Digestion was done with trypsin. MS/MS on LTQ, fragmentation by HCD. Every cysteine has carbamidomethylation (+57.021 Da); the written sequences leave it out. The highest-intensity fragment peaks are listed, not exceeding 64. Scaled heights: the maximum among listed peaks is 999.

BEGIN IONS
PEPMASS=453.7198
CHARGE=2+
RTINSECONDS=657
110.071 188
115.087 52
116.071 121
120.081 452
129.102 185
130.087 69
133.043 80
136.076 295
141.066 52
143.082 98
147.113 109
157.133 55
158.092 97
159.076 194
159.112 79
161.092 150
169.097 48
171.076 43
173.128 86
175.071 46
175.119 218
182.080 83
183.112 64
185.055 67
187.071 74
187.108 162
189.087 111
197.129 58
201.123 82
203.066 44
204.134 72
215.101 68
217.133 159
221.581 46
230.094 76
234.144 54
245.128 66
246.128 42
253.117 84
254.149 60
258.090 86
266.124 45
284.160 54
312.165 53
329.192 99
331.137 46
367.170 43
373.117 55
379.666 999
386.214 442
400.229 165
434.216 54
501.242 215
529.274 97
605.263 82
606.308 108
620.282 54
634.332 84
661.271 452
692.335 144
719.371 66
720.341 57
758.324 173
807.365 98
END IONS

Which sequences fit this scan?
VDYEAPGR, probability 99%

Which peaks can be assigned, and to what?
136.076  imm Y
175.119  y1
400.229  y4
187.108  a2
692.335  y6
329.192  y3
807.365  y7
158.092  y1-17
529.274  y5
215.101  b2
312.165  y3-17
Likely also present: FPCDGPGR (2+, m/z 453.20): b2 245.128, y4 386.214, y5 501.242, y6 661.271, y7 758.324